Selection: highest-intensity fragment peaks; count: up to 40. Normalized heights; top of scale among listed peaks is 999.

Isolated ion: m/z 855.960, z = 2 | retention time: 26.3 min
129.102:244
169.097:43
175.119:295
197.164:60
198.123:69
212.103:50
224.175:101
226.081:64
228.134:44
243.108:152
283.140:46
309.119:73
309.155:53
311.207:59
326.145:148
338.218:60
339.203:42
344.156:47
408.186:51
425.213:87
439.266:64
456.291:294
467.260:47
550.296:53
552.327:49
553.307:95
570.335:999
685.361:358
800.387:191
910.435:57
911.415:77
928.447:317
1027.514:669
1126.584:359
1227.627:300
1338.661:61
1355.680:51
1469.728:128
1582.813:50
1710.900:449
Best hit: KLNQTVVQDDNPAIR - 99%
Chemical formula: C72H123N23O25; Intensity explained: 87%; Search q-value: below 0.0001; From protein: Large ribosomal subunit protein uL30 (rpmD, A0A0B6AME8); Location: 31-45; Order taken from the database: P12-I14
Peak identities: int PA (169.097), y1 (175.119), int NP (212.103), b2-18 (224.175), int LN (228.134), int NQ (243.108), int NPA (283.140), int NQT-18 (326.145), b3-18 (338.218), b3-17 (339.203), int NQT (344.156), y4-17 (439.266), y4 (456.291), b4-17 (467.260), y5-17 (553.307), y5 (570.335), y6 (685.361), y7 (800.387), y8-18 (910.435), y8-17 (911.415), y8 (928.447), y9 (1027.514), y10 (1126.584), y11 (1227.627), y12-17 (1338.661), y12 (1355.680), y13 (1469.728), y14 (1582.813), precursor (1710.900)

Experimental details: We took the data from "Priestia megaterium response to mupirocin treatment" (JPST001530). The sample analysed here came from Priestia megaterium NBRC 15308 = ATCC 14581. The peptides come from proteins digested with trypsin. Instrument used: Q Exactive.